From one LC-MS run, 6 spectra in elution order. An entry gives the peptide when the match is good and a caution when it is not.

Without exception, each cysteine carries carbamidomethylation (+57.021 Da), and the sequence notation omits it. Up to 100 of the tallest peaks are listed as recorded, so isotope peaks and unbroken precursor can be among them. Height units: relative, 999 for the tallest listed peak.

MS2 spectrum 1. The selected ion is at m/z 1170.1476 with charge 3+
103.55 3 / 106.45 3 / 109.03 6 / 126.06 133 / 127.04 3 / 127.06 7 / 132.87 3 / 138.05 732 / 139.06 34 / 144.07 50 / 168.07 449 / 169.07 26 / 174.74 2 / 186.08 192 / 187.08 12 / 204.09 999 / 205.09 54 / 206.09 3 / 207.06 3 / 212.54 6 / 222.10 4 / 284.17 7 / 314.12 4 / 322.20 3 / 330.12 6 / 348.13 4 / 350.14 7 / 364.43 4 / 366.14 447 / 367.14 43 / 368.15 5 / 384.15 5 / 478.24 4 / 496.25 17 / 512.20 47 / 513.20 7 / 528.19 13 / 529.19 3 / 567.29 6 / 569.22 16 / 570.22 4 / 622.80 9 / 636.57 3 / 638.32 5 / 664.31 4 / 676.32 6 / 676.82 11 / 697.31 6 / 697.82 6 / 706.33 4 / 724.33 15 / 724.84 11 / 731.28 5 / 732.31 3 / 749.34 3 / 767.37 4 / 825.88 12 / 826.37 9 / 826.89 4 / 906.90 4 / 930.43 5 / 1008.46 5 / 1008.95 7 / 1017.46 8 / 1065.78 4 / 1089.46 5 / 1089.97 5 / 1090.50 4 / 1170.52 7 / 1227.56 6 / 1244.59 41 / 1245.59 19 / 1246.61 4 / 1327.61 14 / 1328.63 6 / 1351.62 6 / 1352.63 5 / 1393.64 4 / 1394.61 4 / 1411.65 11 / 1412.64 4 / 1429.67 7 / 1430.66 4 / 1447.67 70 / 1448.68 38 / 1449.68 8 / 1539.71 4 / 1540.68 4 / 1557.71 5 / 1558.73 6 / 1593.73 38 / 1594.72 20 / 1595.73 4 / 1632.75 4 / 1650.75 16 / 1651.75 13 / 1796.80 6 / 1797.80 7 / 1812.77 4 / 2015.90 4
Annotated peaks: none
Best candidate: unassigned

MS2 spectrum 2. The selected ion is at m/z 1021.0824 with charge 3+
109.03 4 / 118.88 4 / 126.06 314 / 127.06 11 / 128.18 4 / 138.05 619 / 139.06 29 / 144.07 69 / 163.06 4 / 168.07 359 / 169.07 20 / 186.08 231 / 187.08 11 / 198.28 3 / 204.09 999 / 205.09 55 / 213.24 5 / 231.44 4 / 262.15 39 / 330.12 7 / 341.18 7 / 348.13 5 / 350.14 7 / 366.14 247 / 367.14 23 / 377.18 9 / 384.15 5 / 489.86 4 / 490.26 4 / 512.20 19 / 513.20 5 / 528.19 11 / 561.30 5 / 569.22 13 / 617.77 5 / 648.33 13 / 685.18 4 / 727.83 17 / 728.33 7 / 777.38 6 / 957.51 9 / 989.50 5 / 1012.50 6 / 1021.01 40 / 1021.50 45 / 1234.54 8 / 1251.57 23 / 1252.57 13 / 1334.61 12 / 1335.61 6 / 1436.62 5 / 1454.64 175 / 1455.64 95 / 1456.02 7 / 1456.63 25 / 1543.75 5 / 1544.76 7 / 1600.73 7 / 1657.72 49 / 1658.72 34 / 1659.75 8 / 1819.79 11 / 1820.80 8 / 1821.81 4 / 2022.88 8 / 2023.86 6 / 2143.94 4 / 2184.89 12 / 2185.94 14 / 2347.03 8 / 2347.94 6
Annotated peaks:
262.15	y2
648.33	y6
138.05	HexNAc fragment
144.07	HexNAc fragment
168.07	HexNAc-2H2O
186.08	HexNAc-H2O
204.09	HexNAc
366.14	HexHexNAc
512.20	HexHexNAcFuc
528.19	Hex2HexNAc
727.83	Y1 2+
1251.57	Y0
1454.64	Y1
1657.72	Y2
1819.79	Y3
139.06	HexNAc fragment 13C
169.07	HexNAc-2H2O 13C
187.08	HexNAc-H2O 13C
205.09	HexNAc 13C
367.14	HexHexNAc 13C
513.20	HexHexNAcFuc 13C
728.33	Y1 2+ 13C
1252.57	Y0 13C
1455.64	Y1 13C
1456.63	Y1 13C2
1658.72	Y2 13C
1820.80	Y3 13C
1821.81	Y3 13C2
Best candidate: SCIN[Glycan:HexNAc5Hex4Fuc1]ESAIDSR [strong]

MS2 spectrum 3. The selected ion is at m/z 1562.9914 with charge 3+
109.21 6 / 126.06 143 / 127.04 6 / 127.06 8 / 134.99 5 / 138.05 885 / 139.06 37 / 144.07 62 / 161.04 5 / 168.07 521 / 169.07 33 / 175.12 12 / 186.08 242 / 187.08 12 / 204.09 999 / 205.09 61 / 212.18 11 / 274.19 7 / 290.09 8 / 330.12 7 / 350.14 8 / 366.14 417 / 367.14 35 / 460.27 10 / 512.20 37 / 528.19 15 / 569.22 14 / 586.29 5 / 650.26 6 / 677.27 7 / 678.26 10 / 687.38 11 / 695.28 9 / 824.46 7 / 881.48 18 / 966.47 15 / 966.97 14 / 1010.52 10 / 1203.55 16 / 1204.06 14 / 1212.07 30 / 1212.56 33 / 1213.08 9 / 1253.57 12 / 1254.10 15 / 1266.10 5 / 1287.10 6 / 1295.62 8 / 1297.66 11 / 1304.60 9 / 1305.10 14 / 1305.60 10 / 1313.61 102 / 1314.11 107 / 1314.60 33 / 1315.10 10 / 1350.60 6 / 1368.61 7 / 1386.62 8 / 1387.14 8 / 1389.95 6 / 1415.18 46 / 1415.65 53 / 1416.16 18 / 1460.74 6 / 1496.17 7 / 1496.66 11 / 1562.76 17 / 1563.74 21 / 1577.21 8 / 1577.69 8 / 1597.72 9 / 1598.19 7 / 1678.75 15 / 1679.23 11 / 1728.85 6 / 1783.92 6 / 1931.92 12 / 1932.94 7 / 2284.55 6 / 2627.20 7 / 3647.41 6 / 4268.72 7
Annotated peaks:
175.12	y1
687.38	y5
881.48	y7
1297.66	y11
678.26	b6-NH3
138.05	HexNAc fragment
144.07	HexNAc fragment
168.07	HexNAc-2H2O
186.08	HexNAc-H2O
204.09	HexNAc
366.14	HexHexNAc
512.20	HexHexNAcFuc
528.19	Hex2HexNAc
1212.07	Y0 2+
1313.61	Y1 2+
139.06	HexNAc fragment 13C
169.07	HexNAc-2H2O 13C
187.08	HexNAc-H2O 13C
205.09	HexNAc 13C
367.14	HexHexNAc 13C
1212.56	Y0 2+ 13C
1314.11	Y1 2+ 13C
Best candidate: YCGNSLPGNYSSIEGHNLWVR, glycosylated (about 2264 Da of glycan, composition uncertain) [strong]

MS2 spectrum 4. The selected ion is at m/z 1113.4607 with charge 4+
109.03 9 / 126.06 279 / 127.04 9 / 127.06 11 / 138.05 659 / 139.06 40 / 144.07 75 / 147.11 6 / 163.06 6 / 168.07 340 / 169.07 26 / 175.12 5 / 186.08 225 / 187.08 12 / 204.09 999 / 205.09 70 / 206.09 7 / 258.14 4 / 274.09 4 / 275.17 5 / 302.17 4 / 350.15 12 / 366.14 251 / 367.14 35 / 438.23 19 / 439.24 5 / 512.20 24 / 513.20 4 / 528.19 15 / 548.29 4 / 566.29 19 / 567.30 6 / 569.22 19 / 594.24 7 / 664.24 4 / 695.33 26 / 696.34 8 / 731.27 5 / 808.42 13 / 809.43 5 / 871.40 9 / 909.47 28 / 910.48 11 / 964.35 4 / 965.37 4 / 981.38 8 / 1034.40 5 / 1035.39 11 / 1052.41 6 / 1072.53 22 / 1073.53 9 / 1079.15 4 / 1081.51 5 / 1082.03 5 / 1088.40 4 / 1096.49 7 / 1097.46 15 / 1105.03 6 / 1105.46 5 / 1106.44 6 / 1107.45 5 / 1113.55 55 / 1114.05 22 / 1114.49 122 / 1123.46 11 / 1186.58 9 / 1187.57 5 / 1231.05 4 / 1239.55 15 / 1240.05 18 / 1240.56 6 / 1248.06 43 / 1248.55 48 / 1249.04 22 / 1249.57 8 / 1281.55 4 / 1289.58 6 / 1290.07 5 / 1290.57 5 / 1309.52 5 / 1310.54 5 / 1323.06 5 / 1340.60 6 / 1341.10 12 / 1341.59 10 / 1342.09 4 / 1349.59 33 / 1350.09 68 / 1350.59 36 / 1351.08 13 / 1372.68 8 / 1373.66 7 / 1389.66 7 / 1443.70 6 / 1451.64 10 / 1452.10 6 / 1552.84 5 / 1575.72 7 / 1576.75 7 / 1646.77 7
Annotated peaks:
438.23	y3
566.29	y4
695.33	y5
808.42	y6
909.47	y7
1072.53	y8
1123.46	b11
548.29	y4-H2O
1035.39	b10-NH3
138.05	HexNAc fragment
144.07	HexNAc fragment
168.07	HexNAc-2H2O
186.08	HexNAc-H2O
204.09	HexNAc
366.14	HexHexNAc
512.20	HexHexNAcFuc
528.19	Hex2HexNAc
1248.06	Y0 2+
1349.59	Y1 2+
139.06	HexNAc fragment 13C
169.07	HexNAc-2H2O 13C
187.08	HexNAc-H2O 13C
205.09	HexNAc 13C
206.09	HexNAc 13C2
367.14	HexHexNAc 13C
439.24	y3 13C
513.20	HexHexNAcFuc 13C
567.30	y4 13C
696.34	y5 13C
809.43	y6 13C
910.48	y7 13C
1073.53	y8 13C
1248.55	Y0 2+ 13C
1350.09	Y1 2+ 13C
1350.59	Y1 2+ 13C2
1351.08	Y1 2+ 13C3
Best candidate: YGMQNSGNEAAWNYTLEQYQK, glycosylated (about 1956 Da of glycan, composition uncertain) [strong]

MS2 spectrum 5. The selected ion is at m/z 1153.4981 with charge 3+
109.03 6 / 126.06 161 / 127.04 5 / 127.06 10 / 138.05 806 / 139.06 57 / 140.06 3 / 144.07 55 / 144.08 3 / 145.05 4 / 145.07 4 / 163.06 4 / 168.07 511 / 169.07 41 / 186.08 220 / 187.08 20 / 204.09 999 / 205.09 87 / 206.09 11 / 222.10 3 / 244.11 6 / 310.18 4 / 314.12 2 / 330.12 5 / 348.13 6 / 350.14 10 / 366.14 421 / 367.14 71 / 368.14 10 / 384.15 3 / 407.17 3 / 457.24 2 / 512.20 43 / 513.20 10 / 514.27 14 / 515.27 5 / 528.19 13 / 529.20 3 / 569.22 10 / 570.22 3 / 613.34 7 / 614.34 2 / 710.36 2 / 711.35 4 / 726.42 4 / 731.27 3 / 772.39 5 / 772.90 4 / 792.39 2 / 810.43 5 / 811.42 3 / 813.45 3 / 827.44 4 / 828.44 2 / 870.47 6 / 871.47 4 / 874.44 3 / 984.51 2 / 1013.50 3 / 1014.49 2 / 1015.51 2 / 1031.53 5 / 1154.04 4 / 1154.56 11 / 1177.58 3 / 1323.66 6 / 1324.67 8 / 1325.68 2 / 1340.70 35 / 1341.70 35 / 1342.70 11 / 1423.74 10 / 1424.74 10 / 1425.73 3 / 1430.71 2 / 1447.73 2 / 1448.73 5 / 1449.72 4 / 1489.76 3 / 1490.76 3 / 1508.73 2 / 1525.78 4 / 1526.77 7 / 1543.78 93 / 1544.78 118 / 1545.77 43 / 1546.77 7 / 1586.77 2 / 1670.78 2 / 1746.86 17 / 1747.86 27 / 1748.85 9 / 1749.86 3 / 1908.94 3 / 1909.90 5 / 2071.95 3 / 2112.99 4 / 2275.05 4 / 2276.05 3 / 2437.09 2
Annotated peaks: none
Best candidate: none found

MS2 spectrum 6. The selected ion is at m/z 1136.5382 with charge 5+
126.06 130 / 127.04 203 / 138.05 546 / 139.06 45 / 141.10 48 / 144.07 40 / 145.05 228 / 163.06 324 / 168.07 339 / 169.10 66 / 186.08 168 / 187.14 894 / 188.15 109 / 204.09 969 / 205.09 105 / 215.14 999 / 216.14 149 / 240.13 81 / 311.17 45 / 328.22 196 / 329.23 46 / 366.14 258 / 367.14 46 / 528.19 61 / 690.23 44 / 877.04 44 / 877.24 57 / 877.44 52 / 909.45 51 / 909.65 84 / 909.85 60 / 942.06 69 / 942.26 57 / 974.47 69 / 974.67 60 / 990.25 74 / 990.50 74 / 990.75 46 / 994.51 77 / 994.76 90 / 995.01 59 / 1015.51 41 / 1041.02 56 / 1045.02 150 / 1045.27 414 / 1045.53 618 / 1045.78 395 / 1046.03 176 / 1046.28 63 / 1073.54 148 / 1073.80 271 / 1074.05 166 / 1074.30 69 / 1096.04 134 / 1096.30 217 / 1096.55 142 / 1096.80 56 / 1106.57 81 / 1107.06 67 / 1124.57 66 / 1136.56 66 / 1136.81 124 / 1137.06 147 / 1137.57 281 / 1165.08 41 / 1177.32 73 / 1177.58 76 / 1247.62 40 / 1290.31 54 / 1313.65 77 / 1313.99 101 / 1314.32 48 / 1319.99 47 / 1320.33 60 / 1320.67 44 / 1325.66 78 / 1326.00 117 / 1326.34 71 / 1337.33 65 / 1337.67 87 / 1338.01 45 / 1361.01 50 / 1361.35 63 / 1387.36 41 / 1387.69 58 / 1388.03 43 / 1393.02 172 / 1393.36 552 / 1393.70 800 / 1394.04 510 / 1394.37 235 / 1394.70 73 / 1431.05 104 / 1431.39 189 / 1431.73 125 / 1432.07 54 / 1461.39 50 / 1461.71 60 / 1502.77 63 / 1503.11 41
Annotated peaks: none
Best candidate: no reliable match

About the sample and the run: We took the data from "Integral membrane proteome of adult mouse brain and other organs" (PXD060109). This sample is of Mus musculus origin. Sample conditions: genotype: wild type; material: kidney; extract: integral membrane fraction (carbonate-extracted); time: adult. Protease: trypsin.